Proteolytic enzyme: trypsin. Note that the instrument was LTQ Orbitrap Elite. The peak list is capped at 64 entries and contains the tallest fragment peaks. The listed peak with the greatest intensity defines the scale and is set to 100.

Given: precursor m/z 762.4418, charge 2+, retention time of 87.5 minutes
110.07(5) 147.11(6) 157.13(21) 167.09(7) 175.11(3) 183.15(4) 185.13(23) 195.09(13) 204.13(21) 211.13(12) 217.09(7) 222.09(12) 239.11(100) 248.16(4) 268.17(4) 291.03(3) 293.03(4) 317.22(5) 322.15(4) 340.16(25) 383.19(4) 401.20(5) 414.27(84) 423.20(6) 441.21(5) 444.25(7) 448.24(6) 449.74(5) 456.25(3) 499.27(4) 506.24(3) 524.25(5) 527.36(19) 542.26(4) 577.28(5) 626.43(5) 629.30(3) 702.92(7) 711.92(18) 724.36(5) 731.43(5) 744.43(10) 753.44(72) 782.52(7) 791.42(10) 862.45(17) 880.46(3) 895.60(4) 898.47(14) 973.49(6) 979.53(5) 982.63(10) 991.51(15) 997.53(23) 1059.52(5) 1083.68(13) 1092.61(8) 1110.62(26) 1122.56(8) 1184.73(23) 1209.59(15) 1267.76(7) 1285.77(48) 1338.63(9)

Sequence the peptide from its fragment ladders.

The precursor, m/z 762.4418 with charge state 2+, has neutral mass 1522.869 Da.

y fragments, read from the C-terminus, starting with one water and one proton (19.018):
y1 147.11: +128.09 = K
y2 204.13: +57.02 = G
y3 317.22: +113.09 = L/I
y4 414.27: +97.05 = P
y5 527.36: +113.09 = L/I
y6 626.43: +99.07 = V
y 782.52: +156.09 = a gap, perhaps R, or G + V
y 895.60: +113.08 = L/I
y 982.63: +87.03 = S
y 1083.68: +101.05 = T
y 1184.73: +101.05 = T
y 1285.77: +101.04 = T
Intact peptide (MH+) less the final y ion: 238.11 = a gap, perhaps H + T

For the b series, read from the N-terminus and start from a proton (1.007):
b2 239.11: +238.10 = a gap, perhaps H + T
b3 340.16: +101.05 = T
b4 441.21: +101.05 = T
b5 542.26: +101.05 = T
b 898.47: +356.21 = an open gap
b 997.53: +99.06 = V
b 1110.62: +113.09 = L/I

These singly charged ions give only part of the sequence: [gap 238.10]TTTSL[gap 156.09]VLPLGK. Any L could be I.

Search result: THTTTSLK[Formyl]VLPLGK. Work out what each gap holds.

238.10 Da is TH, whose residues add up to 238.107.
156.09 Da is K[Formyl], whose residues add up to 156.090.
Its calculated mass is 1522.872 Da, and the precursor gives 1522.869.

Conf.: good
Peak assignments:
ion	m/z
imm(H)	110.07
y1	147.11
y2	204.13
b2	239.11
PLG internal	268.17
y3	317.22
b3-18	322.15
b3	340.16
y4	414.27
b4-18	423.20
b4	441.21
b8^2+	449.74
b9^2+	499.27
b5-18	524.25
y5	527.36
b5	542.26
y6	626.43
y13-18^2+	702.92
y13^2+	711.92
b7-18	724.36
precursor-18^2+	753.44
y7	782.52
b8-18	880.46
y8	895.60
b8	898.47
b9-18	979.53
y9	982.63
b9	997.53
y10	1083.68
b10-18	1092.61
b10	1110.62
y11	1184.73
y12-18	1267.76
y12	1285.77